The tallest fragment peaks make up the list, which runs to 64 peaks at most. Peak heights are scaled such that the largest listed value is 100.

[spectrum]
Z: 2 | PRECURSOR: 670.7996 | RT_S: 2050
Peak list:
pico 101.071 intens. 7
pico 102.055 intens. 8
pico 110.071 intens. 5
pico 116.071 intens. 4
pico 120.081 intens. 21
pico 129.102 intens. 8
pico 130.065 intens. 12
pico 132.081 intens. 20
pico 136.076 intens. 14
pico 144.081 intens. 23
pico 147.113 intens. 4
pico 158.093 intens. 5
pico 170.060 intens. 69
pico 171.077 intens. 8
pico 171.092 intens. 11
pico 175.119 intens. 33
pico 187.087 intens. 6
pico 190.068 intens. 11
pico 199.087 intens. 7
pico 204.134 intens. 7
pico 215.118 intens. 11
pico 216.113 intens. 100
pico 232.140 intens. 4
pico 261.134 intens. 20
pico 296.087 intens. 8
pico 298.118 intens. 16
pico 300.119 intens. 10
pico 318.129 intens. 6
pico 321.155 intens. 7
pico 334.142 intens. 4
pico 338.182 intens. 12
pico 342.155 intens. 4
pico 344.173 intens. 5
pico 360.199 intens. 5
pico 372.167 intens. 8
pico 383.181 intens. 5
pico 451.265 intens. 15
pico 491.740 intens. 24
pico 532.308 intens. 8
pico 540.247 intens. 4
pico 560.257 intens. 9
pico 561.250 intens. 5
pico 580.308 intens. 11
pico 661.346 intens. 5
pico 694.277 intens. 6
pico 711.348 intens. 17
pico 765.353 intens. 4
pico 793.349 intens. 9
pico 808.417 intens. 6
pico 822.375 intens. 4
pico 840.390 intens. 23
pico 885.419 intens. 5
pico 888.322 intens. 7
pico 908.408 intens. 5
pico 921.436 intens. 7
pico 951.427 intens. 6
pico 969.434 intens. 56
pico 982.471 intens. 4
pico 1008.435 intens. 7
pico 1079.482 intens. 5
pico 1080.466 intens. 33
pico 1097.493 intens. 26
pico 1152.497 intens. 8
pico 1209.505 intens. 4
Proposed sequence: (+57.02)-WQEEMELYR (90%)
Mods: carbamidomethylation on the N-terminus
Calculated mass: 1339.5867 Da
Precursor mass error: -1.5 ppm
Intensity explained: 48%
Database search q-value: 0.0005
Source protein: Apolipoprotein A-I (APOA1, P02647)
Location: 132-140
Peak labels: 101.071 = immonium Q, 102.055 = immonium E, 136.076 = immonium Y, 158.093 = y1-NH3, 175.119 = y1, 216.113 = a1, 321.155 = y2-NH3, 338.182 = y2, 344.173 = a2, 372.167 = b2, 451.265 = y3, 540.247 = y8-H2O++, 580.308 = y4, 711.348 = y5, 822.375 = y6-H2O, 840.390 = y6, 951.427 = y7-H2O, 969.434 = y7, 1079.482 = y8-H2O, 1080.466 = y8-NH3, 1097.493 = y8

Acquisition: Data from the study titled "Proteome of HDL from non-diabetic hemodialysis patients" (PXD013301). Sample from Homo sapiens. Conditions of this sample: material: HDL from plasma; clinical group: healthy control (potential kidney donor). Protein cleavage by trypsin. Recorded on Q Exactive.